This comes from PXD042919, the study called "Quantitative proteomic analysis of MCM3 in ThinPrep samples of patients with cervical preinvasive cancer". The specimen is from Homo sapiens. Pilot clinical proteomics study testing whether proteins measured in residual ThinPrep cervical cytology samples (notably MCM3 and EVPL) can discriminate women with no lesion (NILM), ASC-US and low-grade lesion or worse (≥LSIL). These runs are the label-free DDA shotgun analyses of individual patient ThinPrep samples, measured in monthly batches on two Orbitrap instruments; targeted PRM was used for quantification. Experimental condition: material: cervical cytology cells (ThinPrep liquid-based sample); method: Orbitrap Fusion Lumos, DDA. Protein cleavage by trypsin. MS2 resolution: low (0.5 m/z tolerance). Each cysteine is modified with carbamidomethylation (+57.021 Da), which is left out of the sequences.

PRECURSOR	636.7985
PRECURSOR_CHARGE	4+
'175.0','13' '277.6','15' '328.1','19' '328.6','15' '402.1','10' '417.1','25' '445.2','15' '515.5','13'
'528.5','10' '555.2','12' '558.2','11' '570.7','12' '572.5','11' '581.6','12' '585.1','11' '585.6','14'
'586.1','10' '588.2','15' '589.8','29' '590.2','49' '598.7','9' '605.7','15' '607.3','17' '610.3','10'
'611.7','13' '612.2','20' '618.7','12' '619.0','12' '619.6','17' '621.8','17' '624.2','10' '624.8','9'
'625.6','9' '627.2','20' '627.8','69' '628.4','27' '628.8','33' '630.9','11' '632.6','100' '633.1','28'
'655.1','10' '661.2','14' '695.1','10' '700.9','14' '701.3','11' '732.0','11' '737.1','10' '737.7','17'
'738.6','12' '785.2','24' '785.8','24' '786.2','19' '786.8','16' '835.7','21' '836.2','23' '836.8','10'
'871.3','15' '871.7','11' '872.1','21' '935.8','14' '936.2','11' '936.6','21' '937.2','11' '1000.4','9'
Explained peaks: 175.0 [y1+] | 417.1 [y4+] | 836.2 [y15++] | 871.3 [y16++] | 935.8 [y17++] | 445.2 [b4+] | 632.6 [prec-H2O++++]
Peptide matches:
1) TSKQTQEATNDQNRGTETHGQGR, very strong, 99%
Formula: C98H162N38O42 | Theoretical neutral mass: 2543.1709 Da | Explained intensity: 18% | Backbone bonds with an ion: 6 of 22 | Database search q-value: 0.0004 | From protein: Cornulin (CRNN, Q9UBG3) | Taxon: Homo sapiens | Residues the ladder does not order: T1-Q4, T5-Q6, T9-H19, G20-G22